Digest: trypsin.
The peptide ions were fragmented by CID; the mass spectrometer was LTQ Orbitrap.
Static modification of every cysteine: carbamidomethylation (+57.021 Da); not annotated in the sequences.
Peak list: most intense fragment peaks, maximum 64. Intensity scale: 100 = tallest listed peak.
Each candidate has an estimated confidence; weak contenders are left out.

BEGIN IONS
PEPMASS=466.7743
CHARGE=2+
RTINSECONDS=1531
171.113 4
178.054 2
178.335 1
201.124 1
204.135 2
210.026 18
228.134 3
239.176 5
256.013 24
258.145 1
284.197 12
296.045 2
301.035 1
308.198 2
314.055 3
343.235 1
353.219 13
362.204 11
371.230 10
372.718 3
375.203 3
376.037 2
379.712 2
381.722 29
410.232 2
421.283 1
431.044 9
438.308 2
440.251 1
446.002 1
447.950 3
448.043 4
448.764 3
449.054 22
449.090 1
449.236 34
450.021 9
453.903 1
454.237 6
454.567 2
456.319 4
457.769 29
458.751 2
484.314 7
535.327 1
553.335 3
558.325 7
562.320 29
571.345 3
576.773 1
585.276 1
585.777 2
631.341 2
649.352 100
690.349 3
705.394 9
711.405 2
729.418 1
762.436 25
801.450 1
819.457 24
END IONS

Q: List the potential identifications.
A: LGISLSGTGK (confidence 99%)

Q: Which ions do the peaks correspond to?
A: b2 at 171.113, internal IS at 201.124, y2 at 204.135, internal GIS at 258.145, b3 at 284.197, a4 at 343.235, b4-H2O at 353.219, y4 at 362.204, b4 at 371.230, y8-H2O++ at 372.718, y8++ at 381.722, y9++ at 410.232, y5 at 449.236, a5 at 456.319, precursor-H2O++ at 457.769, b5 at 484.314, b6-H2O at 553.335, y6 at 562.320, b6 at 571.345, y7-H2O at 631.341, y7 at 649.352, b8-H2O at 711.405, b8 at 729.418, y8 at 762.436, y9-H2O at 801.450, y9 at 819.457